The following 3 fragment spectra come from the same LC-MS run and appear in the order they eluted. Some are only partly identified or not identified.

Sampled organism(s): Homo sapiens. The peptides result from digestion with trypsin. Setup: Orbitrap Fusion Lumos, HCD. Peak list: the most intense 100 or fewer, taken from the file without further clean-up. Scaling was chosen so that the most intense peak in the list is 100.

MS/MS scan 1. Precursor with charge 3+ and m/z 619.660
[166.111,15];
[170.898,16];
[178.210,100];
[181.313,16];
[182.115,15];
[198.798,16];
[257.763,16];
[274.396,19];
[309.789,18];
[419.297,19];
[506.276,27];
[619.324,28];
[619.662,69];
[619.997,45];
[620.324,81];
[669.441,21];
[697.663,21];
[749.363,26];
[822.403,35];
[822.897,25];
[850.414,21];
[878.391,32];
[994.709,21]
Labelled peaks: y4 = 506.28 | y6 +EN = 749.36 | y7 +E = 878.39 | parent^3 = 619.66 | parent^3 isotope = 620.00
Match: K[GG]KYGLFKEENPYAR
Match probability: 30%
Other possibilities: KKYGLFK[GG]EENPYAR [20%]; KK[GG]YGLFKEENPYAR [10%]
Positional isomers that this scan does not fully resolve.

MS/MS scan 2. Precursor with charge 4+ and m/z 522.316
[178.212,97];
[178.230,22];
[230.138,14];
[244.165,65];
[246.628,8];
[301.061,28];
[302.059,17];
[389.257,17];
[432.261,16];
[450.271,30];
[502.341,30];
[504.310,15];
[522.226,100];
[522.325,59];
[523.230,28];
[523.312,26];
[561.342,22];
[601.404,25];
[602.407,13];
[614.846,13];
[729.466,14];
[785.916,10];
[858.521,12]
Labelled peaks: y2 +PK = 244.17 | y5 +FAV = 561.34 | b3 +KLF = 389.26 | b4 +L = 502.34 | b5 +V = 601.40 | b6 +Q = 729.47 | b5 isotope = 602.41
Match: KLFLVQLQEK[GG]ALFAVPK
Match probability: 90%
Modified residues: a diglycine remnant of ubiquitin on K10
Elemental formula: C100H164N24O24
Calculated mass: 2085.2350 Da
From protein: Cleavage and polyadenylation specificity factor subunit 5 (NUDT21, O43809)
Organism: Homo sapiens
Order not shown by the fragments: K1-F3, L7-L12, F13-V15, P16-K17

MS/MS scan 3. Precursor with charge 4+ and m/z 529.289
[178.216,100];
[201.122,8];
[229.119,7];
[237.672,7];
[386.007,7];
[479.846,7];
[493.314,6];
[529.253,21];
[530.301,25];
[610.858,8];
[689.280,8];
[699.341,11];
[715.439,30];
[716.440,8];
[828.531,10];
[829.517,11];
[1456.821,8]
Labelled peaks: y7 = 715.44 | y8 +L = 828.53 | b2 +ID = 229.12 | b5 +YC[Carbamidomethyl]H = 689.28 | a2 = 201.12 | y7 isotope = 716.44
Match: IDYC[Carbamidomethyl]HLIEK[GG]LGGLVIEK
Match probability: 90%
Modified residues: carbamidomethylation on C4 and a diglycine remnant of ubiquitin on K9
Elemental formula: C95H156N24O28S
Calculated mass: 2113.1242 Da
From protein: DNA topoisomerase 2-binding protein 1 (TOPBP1, Q92547)
Organism: Homo sapiens
Order not shown by the fragments: I1-D2, Y3-H5, L6-K9, G11-K17